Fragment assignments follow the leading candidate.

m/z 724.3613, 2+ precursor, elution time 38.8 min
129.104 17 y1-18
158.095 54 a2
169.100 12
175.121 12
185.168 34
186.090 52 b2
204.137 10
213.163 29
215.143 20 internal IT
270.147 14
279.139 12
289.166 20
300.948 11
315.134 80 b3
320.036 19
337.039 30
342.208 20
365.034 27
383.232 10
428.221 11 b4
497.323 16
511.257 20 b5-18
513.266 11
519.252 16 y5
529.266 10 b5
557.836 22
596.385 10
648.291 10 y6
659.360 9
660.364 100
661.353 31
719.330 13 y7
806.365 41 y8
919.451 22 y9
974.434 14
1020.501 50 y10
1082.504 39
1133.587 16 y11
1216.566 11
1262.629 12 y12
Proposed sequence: (cam)-GAEITISAEGADEK
Reliability: moderate, 65%
Close rivals: none found
Neutral mass: 1446.708 Da

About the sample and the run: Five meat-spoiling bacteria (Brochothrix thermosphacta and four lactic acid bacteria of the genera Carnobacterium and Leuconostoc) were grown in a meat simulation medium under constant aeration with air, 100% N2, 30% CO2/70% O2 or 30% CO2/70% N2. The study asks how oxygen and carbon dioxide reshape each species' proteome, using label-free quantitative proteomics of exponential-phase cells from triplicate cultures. The sample: material: bacterial cells; medium: meat simulation medium; time: exponential growth phase. Proteolytic enzyme: trypsin. Note that the data were acquired on Q Exactive HF-X with HCD fragmentation.